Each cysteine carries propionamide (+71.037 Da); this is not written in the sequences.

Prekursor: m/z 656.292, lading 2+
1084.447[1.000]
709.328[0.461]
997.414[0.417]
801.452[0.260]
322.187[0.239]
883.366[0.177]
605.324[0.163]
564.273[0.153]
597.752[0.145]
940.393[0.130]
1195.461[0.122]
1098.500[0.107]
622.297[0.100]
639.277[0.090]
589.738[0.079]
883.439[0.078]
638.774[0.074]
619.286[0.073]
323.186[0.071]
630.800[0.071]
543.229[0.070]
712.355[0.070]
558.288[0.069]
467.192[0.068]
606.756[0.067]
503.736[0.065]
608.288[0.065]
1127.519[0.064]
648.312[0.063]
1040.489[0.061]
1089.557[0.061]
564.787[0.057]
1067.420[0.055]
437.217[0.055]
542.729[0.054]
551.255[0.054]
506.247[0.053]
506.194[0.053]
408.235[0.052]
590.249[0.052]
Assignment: VQSGGCSANDFR
Confidence: almost certain
PTMs: only the fixed ones
Calculated monoisotopic mass: 1310.5673 Da
Matched intensity: 58%
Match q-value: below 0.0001
From protein: Calcium-dependent secretion activator 2 (CADPS2, Q86UW7)
Position in protein: 163-174
Precursor neutral mass: 1310.569 Da
Order not fixed by the main ion series: F11-R12
Peak labels:
322.187: y2
437.217: y3
542.729: y10^2+
543.229: y10^2+ M+1
551.255: y4
597.752: y11-H2O^2+
606.756: y11^2+
622.297: y5
709.328: y6
883.366: y7
940.393: y8
997.414: y9
1067.420: y10-NH3
1084.447: y10

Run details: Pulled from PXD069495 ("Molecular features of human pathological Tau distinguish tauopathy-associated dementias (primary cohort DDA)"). Species sampled: Homo sapiens. The sample: material: cerebral cortex; clinical group: Alzheimer disease; extract: sarkosyl-insoluble fraction. Digestion: trypsin. Instrument for these spectra: timsTOF Pro.